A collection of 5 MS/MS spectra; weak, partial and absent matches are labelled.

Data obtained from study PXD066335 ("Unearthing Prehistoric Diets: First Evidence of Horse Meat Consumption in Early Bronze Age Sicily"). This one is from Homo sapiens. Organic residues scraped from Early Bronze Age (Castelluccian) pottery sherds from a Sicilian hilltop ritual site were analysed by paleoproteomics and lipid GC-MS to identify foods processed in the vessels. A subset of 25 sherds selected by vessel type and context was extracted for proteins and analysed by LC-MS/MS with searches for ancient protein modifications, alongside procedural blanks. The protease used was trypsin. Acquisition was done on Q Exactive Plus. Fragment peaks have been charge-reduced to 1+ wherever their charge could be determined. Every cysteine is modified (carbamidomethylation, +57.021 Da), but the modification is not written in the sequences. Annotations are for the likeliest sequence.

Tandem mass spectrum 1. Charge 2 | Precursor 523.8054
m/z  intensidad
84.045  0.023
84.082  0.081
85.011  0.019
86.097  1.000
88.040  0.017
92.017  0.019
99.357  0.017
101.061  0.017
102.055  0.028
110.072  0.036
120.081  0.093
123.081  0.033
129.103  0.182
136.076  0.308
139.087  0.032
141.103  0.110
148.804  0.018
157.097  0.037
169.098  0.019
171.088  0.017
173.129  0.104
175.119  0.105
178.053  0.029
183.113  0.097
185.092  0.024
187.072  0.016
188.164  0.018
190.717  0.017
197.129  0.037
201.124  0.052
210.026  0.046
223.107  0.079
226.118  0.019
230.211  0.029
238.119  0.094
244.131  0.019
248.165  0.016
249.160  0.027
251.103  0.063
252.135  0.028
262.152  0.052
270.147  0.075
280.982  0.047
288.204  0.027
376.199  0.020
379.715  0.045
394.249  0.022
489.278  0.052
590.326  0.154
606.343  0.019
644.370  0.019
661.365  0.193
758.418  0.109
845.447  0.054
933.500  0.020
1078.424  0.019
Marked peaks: y1 at 175.119; b2-17 at 183.113; y2 at 262.152; b3-17 at 270.147; y7(2+) at 379.715; y6 at 661.365; y7 at 758.418; y8 at 845.447
Rank 1: KASPGSVRSR isolated at M+2 (very strong)
From protein: Leucine-rich repeat-containing protein 17 (LRRC17, Q8N6Y2) | Location: 20-29 | Precursor neutral mass: 1045.596 Da (M+2 peak)

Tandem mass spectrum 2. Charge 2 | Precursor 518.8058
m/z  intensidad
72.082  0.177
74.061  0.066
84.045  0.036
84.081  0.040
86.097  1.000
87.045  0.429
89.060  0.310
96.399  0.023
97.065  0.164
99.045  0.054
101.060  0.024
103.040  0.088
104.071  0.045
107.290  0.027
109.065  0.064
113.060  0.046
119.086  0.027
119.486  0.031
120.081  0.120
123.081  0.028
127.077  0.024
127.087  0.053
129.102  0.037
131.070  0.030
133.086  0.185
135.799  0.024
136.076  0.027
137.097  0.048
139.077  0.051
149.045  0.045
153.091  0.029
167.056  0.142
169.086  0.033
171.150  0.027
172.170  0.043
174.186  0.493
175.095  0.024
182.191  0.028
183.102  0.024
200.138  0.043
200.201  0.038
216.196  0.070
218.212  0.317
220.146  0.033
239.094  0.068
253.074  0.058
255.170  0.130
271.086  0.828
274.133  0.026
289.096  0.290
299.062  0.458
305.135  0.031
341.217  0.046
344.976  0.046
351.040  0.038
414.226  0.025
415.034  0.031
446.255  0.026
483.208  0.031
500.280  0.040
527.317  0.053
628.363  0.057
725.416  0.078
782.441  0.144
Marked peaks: imm(T) at 74.061; imm(L/I) at 86.097; y4 at 414.226; y5 at 527.317; y6 at 628.363; y7 at 725.416
Rank 1: LPTPTLGTAR[Label:13C(6)15N(4)] (weak)
Precursor neutral mass: 1035.597 Da

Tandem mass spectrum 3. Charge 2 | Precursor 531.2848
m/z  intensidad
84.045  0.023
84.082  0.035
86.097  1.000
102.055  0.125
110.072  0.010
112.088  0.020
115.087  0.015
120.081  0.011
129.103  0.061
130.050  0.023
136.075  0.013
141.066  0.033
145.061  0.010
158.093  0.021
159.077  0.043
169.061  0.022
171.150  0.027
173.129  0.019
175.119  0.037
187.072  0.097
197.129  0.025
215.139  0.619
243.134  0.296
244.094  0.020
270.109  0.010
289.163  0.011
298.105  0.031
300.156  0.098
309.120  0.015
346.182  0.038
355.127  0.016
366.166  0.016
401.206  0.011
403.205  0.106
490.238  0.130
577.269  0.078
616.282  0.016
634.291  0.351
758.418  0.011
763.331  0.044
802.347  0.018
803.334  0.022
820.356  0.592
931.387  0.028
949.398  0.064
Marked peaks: no assignments
Rank 1: no reliable match
Precursor neutral mass: 1060.555 Da

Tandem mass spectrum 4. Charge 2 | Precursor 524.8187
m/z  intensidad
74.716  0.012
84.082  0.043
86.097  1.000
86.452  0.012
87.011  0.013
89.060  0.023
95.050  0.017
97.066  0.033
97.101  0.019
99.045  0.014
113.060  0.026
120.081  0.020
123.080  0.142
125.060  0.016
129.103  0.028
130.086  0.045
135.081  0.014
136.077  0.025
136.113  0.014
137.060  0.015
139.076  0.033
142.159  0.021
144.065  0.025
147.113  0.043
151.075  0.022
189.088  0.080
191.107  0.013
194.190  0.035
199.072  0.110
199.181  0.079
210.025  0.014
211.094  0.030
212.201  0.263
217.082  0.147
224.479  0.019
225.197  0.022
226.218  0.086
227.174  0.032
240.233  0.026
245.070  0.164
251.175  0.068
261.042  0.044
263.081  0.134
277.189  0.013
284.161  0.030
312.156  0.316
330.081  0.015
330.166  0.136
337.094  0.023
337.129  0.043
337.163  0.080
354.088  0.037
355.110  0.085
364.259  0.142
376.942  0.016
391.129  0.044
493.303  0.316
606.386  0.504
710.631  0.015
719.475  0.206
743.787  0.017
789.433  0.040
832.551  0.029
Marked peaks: no assignments
Rank 1: no peptide assigned
Precursor neutral mass: 1047.623 Da

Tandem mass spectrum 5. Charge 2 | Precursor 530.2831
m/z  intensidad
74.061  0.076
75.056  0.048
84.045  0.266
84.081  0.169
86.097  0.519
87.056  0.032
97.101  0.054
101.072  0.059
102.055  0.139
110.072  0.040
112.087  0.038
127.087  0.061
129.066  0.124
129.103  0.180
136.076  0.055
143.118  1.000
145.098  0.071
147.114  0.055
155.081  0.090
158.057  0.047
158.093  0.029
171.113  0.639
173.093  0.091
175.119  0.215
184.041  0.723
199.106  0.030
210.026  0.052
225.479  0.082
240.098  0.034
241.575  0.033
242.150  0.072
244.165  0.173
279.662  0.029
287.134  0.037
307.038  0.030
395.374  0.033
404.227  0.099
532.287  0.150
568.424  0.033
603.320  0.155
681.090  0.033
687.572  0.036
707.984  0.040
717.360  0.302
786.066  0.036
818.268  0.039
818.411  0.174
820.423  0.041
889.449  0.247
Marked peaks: imm(T) at 74.061; imm(N) at 87.056; a2 at 143.118; b2 at 171.113; b3 at 242.150; y6 at 717.360; b8 at 818.411; y8 at 889.449
Rank 1: AVATDVFNSK[Label:13C(6)15N(2)] (very weak)
Precursor neutral mass: 1058.552 Da